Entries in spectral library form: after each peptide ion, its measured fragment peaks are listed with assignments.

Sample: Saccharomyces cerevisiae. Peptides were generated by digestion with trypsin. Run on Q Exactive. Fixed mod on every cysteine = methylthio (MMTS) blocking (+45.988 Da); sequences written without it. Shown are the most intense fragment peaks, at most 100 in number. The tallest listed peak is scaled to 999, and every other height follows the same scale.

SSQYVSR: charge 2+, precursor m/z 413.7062
#1 60.0452 458 = a1
#2 66.3623 125
#3 70.0658 105
#4 72.0814 313 = imm(V)
#5 74.0605 211
#6 84.0450 425 = imm(Q-NH3)
#7 84.0814 113
#8 86.0969 275
#9 87.0558 88
#10 97.4779 70
#11 101.0714 999 = imm(Q)
#12 102.0554 247
#13 110.0717 401
#14 111.7551 64
#15 129.0657 123
#16 129.1023 127
#17 136.0757 88 = imm(Y)
#18 140.9594 123
#19 147.0763 476 = a2
#20 147.1133 102
#21 173.1290 88
#22 175.0712 253 = b2
#23 175.1188 362 = y1
#24 216.0978 126 = int SQ
#25 247.1086 87
#26 262.1513 405 = y2
#27 288.2027 284
#28 317.6686 224 = y5-H2O^2
#29 361.2206 556 = y3
#30 400.2291 97
#31 478.1060 77
#32 524.2833 937 = y4
#33 635.3148 142 = y5-NH3
#34 652.3433 398 = y5
Confidence: very strong

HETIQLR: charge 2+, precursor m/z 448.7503
#1 69.0704 28
#2 70.0656 250
#3 72.0813 158
#4 74.0606 62 = imm(T)
#5 84.0447 93 = imm(E-H2O)
#6 84.0811 397
#7 85.0651 31
#8 86.0968 617 = imm(L/I)
#9 88.0397 19
#10 100.0758 21
#11 101.0713 60 = imm(Q)
#12 102.0552 58 = imm(E)
#13 102.0915 50
#14 104.0530 109
#15 110.0713 999 = imm(H)
#16 112.0869 41 = imm(R-NH3)
#17 115.0865 46
#18 116.0705 21
#19 120.0806 161
#20 129.0655 30
#21 129.1021 241
#22 130.0861 60
#23 131.1175 21
#24 136.0753 54
#25 138.0659 54
#26 141.1021 27
#27 143.1175 23
#28 147.0761 44
#29 147.1125 90
#30 148.0604 24
#31 150.0547 22
#32 155.1176 23
#33 157.0968 36
#34 158.0916 70 = y1-NH3
#35 159.1127 27
#36 173.1283 42
#37 175.0711 26
#38 175.1187 274 = y1
#39 183.1122 35
#40 185.0907 38
#41 187.1433 20 = int TI-CO
#42 194.0919 31
#43 200.1387 145
#44 201.1227 32
#45 214.0519 36
#46 215.1390 26 = int TI
#47 221.1032 52
#48 228.1343 46
#49 229.1171 13
#50 231.1132 61
#51 233.1647 41
#52 239.1131 171 = a2
#53 242.1491 35 = int IQ
#54 244.0925 22
#55 245.1640 25
#56 246.1552 25
#57 249.0963 101 = b2-H2O
#58 249.1234 48
#59 261.1447 28
#60 262.1488 54
#61 267.1080 259 = b2
#62 271.1771 26 = y2-NH3
#63 275.2064 22
#64 283.1826 21
#65 288.2025 53 = y2
#66 343.1966 21 = int TIQ
#67 362.0228 41
#68 374.2129 24
#69 381.2218 22
#70 399.2340 29 = y3-NH3
#71 404.1883 69
#72 404.2404 12
#73 407.1992 19
#74 416.2073 17
#75 416.2616 37 = y3
#76 430.7411 27
#77 431.2348 37
#78 439.7450 42 = precursor-H2O^2
#79 471.2310 23
#80 481.2419 25 = b4
#81 488.2565 99
#82 506.2168 21
#83 517.2720 30
#84 518.2742 34
#85 529.3443 69 = y4
#86 533.2827 29
#87 535.3592 22
#88 571.3147 16
#89 609.3106 30
#90 612.3820 23 = y5-H2O
#91 619.2968 60
#92 629.3029 13
#93 630.3910 437 = y5
#94 635.2603 51
#95 646.3173 50
#96 647.3149 91
#97 721.4576 21
#98 741.4222 53 = y6-H2O
#99 759.4324 329 = y6
#100 782.3306 44
Confidence: very strong

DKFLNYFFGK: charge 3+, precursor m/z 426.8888
#1 91.0544 43
#2 97.0648 57
#3 97.4858 73
#4 99.0445 38
#5 110.0714 152
#6 113.0596 34
#7 120.0806 999 = imm(F)
#8 129.1021 468 = y1-H2O
#9 130.0650 122
#10 130.0856 204 = y1-NH3
#11 132.0801 49
#12 136.0754 557 = imm(Y)
#13 147.1123 361 = y1
#14 156.0795 37
#15 159.0911 283
#16 170.0592 387
#17 175.1187 51
#18 180.9780 49
#19 180.9924 47
#20 181.0828 113
#21 183.1487 151
#22 186.1238 56 = y2-H2O
#23 187.1063 44 = y2-NH3
#24 187.1436 150
#25 198.9906 118
#26 204.1335 574 = y2
#27 210.9846 38
#28 211.1437 241
#29 226.1178 34 = b2-H2O
#30 233.0914 61
#31 233.1641 43
#32 238.6481 36
#33 244.1270 36 = b2
#34 250.1216 103
#35 260.1082 66
#36 268.9746 46
#37 276.1697 107
#38 277.1331 40
#39 283.1439 60
#40 286.1502 38
#41 294.1801 518
#42 305.1273 307
#43 319.2101 176
#44 322.1532 352
#45 333.1222 124
#46 346.1790 40
#47 351.2017 491 = y3
#48 358.2119 53
#49 373.1870 122 = b3-H2O
#50 391.1960 64 = b3
#51 407.2639 53
#52 417.1906 140
#53 417.2466 40
#54 493.2405 45
#55 498.2702 194 = y4
#56 500.3513 51
#57 504.3197 512
#58 505.3166 49
#59 637.4116 119
#60 661.3321 52 = y5
#61 667.3798 211
Confidence: very strong

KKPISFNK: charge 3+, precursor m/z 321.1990
#1 69.0703 31
#2 70.0656 297 = imm(P)
#3 72.0811 200
#4 74.0604 43 = y1^2
#5 84.0444 33
#6 84.0760 34
#7 84.0810 999 = imm(K-NH3)
#8 86.0966 600 = imm(L/I)
#9 87.0554 97 = imm(N)
#10 98.9839 38
#11 104.0527 409
#12 110.0710 35
#13 111.1168 22
#14 115.0863 200
#15 120.0805 371 = imm(F)
#16 129.1017 411 = b2^2
#17 130.0857 107 = y1-NH3
#18 133.0606 29
#19 136.0750 84
#20 147.1118 180 = y1
#21 158.0915 19
#22 160.0244 33
#23 171.1126 24
#24 173.1271 29
#25 175.1179 104
#26 180.1006 40
#27 183.1482 78
#28 184.9779 22
#29 186.1230 25
#30 204.1332 39
#31 205.0459 127
#32 207.1117 72
#33 211.6588 597
#34 220.1731 21
#35 226.1176 86
#36 232.6642 26
#37 235.1060 30
#38 240.1695 42 = b2-NH3
#39 244.1288 42 = y2-NH3
#40 253.0488 24
#41 255.1750 72
#42 261.1544 176 = y2
#43 264.8936 84
#44 283.1432 28
#45 311.2424 113
#46 315.1660 31
#47 343.1675 24
#48 350.1961 88
#49 360.1972 274
#50 367.2332 24
#51 369.2242 26
#52 383.1526 24
#53 383.2044 23
#54 391.7145 166
#55 408.2220 84 = y3
#56 423.7143 29
#57 445.2773 31
#58 495.2519 172 = y4
#59 496.2487 100
#60 509.1944 350
#61 544.3429 28
Confidence: very strong

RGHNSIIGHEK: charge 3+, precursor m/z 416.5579
#1 87.0559 241 = imm(N)
#2 110.0715 433 = imm(H)
#3 129.1024 738 = y1-H2O
#4 130.0866 188 = y1-NH3
#5 147.1128 186 = y1
#6 158.9645 137
#7 175.1186 928
#8 197.1043 145 = b2-NH3
#9 233.1187 144 = b4^2
#10 262.6381 188
#11 267.6321 169 = b5-H2O^2
#12 276.6372 439 = b5^2
#13 290.1458 999
#14 310.6670 152
#15 322.8549 138
#16 329.1560 487
#17 351.1903 186 = b3
#18 435.1969 150
#19 470.2379 190 = y4
#20 502.2242 217
#21 541.2357 843
#22 552.2656 201 = b5
#23 583.3202 258 = y5
Confidence: very strong

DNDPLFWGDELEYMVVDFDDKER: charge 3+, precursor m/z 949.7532
#1 199.1798 514
#2 211.1434 619 = int PL
#3 213.0864 119 = int DP
#4 229.1773 122
#5 230.0761 207 = b2
#6 243.1331 136 = int EL
#7 266.1717 162
#8 326.1694 602 = int DPL
#9 345.1021 168 = b3
#10 355.2306 131
#11 358.2109 420 = int PLF
#12 359.2649 158
#13 425.1306 230 = b4-NH3
#14 432.2541 414 = y3
#15 442.1557 231 = b4
#16 485.2670 137
#17 547.2842 166 = y4
#18 555.2418 152 = b5
#19 702.3055 202 = b6
#20 809.3721 484 = y6
#21 888.3868 142 = b7
#22 924.4047 788 = y7
#23 933.4393 165
#24 980.9397 222
#25 1023.4736 999 = y8
#26 1073.4729 402 = y17^2
#27 1122.5409 563 = y9
#28 1123.5223 157
#29 1253.5798 594 = y10
#30 1416.6334 439 = y11
#31 1417.6399 440 = y11 iso1
#32 1545.6885 540 = y12
#33 1658.7614 197 = y13
Confidence: very strong